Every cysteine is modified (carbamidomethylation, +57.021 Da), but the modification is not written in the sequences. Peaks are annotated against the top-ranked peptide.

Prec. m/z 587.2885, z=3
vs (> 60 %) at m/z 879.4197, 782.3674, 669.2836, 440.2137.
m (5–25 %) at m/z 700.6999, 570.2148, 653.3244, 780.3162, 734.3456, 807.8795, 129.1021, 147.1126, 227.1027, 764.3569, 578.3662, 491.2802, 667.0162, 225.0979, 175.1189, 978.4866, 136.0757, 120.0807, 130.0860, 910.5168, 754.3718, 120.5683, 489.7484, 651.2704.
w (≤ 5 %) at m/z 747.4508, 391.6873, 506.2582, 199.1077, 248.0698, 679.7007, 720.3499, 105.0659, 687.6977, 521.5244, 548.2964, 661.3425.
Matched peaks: 147.1126 [y1], 506.2582 [y5], 653.3244 [y6], 879.4197 [y8], 440.2137 [y8++], 225.0979 [b2], 570.2148 [b5], 669.2836 [b6], 782.3674 [b7], 391.6873 [b7++], 978.4866 [b9], 489.7484 [b9++], 129.1021 [y1-H2O], 130.0860 [y1-NH3], 651.2704 [b6-H2O], 764.3569 [b7-H2O], 754.3718 [a7], 199.1077 [int PE-CO], 227.1027 [int PE], 120.0807 [F immonium]
Candidate sequences: {"SHSEEVIVPEFNSSAK": "99%"}
PTMs: none
Elemental formula: C76H118N20O28
Calculated mass: 1758.8424 Da
Precursor error: +0.7 ppm
Share of listed intensity explained: 76%
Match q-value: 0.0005
Observed mass: 1758.844 Da
Order taken from the database: S1-H2, S3-E5, N12-A15

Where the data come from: Proteins were digested with trypsin. The measurements were made on Orbitrap Ascend.